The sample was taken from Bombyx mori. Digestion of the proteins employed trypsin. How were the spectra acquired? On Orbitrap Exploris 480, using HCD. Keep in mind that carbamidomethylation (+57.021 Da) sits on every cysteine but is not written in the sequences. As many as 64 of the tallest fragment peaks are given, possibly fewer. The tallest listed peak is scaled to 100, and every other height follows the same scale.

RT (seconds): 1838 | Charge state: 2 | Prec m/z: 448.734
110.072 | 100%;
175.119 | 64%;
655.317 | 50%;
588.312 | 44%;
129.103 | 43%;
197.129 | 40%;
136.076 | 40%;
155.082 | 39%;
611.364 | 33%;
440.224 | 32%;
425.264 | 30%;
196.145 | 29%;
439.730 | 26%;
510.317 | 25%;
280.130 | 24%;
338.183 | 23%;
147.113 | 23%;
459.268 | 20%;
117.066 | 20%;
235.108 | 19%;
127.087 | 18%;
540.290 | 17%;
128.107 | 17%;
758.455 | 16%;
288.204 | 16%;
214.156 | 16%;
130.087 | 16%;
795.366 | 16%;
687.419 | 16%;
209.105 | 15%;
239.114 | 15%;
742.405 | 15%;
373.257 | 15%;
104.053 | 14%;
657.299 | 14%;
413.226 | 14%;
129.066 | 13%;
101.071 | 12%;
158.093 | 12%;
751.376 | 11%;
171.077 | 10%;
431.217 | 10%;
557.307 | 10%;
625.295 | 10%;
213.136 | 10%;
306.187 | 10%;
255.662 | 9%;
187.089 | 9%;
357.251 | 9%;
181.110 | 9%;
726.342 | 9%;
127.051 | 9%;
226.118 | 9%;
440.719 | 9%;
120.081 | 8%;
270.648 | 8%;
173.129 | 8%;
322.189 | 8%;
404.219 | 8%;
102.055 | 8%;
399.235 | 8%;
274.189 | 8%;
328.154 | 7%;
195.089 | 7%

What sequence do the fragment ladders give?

Precursor m/z 448.734 at 2+ works out to 895.453 Da neutral mass.

y ladder from the C-terminus, baseline water + proton = 19.018:
y1 175.119: +156.101 = R
y2 288.204: +113.085 = L/I
y3 425.264: +137.060 = H
y4 540.290: +115.026 = D
y5 655.317: +115.027 = D
From the end of the y ladder to the whole peptide (MH+): 241.14 = possibly L/I + Q

What the steps support is <241.14>DDHLR; they leave the rest open. L is written for L/I.

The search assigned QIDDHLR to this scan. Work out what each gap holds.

241.14 Da is QI, whose residues add up to 241.143.
Whole peptide: calculated 895.451 Da, measured 895.453.

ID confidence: almost certain, 98%
Labelled peaks: [(110.072, "imm(H)"), (175.119, "y(1)"), (655.317, "y(5)"), (440.224, "precursor-NH3^2"), (425.264, "y(3)"), (439.730, "precursor-H2O^2"), (540.290, "y(4)"), (288.204, "y(2)"), (214.156, "a(2)"), (101.071, "a(1)"), (158.093, "y(1)-NH3"), (751.376, "y(6)-NH3"), (270.648, "y(4)^2")]